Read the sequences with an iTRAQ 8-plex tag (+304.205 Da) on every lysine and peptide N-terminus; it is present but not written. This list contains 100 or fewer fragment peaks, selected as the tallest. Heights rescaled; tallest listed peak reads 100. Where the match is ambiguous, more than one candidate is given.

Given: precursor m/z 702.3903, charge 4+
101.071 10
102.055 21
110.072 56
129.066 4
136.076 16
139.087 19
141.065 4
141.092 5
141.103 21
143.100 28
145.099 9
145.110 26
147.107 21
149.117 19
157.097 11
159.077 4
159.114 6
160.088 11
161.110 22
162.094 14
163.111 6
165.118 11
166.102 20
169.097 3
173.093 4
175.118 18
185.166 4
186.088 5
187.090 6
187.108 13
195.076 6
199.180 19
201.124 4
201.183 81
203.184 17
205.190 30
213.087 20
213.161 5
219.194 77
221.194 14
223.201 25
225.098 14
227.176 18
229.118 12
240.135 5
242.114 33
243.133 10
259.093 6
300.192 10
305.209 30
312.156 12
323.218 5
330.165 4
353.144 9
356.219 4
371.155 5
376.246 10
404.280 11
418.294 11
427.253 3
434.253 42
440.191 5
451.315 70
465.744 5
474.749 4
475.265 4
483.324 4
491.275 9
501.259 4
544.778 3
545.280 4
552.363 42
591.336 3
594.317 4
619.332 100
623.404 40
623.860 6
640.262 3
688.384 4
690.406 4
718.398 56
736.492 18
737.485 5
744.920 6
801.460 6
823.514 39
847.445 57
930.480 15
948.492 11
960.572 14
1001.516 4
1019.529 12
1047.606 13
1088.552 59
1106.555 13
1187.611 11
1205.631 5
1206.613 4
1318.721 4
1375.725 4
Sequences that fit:
1) EGQVETASVLLEAGASHSLATK 0.99
Modified residues: only the fixed ones | Elemental formula: C107[13C]14H204N32[15N]2O41 | Calculated monoisotopic mass: 2805.5334 Da | Protein: Ankyrin 2 (ANK2, A0A3Q1ESW6) | Protein positions: 497-518 | Organism: Acanthochromis polyacanthus
Peak assignments:
ion	m/z
immonium Q	101.071
immonium E	102.055
immonium H	110.072
AG internal	129.066
AS-H2O internal	141.065
AS internal	159.077
SV-CO internal	159.114
SV-H2O internal	169.097
TA internal	173.093
VL-CO internal	185.166
GQ internal	186.088
SV internal	187.108
LL-CO internal	199.180
SL internal	201.124
VL internal	213.161
SH internal	225.098
LL internal	227.176
VE internal	229.118
LE internal	243.133
SVL internal	300.192
intact tag	305.209
VET-H2O internal	312.156
VET internal	330.165
LLE internal	356.219
LLEA internal	427.253
b1	434.253
y1	451.315
b2	491.275
y2	552.363
a3	591.336
b3	619.332
y3	623.404
y10^2+	623.860
y11^2+	688.384
a4	690.406
b4	718.398
y4	736.492
y12^2+	744.920
y13^2+	801.460
y5	823.514
b5	847.445
b6-H2O	930.480
b6	948.492
y6	960.572
b7-H2O	1001.516
b7	1019.529
y7	1047.606
b8-H2O	1088.552
b8	1106.555
b9-H2O	1187.611
b9	1205.631
b10	1318.721
y11	1375.725

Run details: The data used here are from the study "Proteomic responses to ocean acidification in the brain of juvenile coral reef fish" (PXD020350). The sample was obtained from Acanthochromis polyacanthus. Conditions of this sample: material: whole brain; time: juvenile, 5 weeks old; extract: protein, tryptic peptides, SCX fractionated; mixed channels: control and elevated CO2 (short-term, long-term, inter-generational) for sensitive and tolerant parental phenotypes. Protein cleavage by trypsin. Which instrument? Q Exactive HF.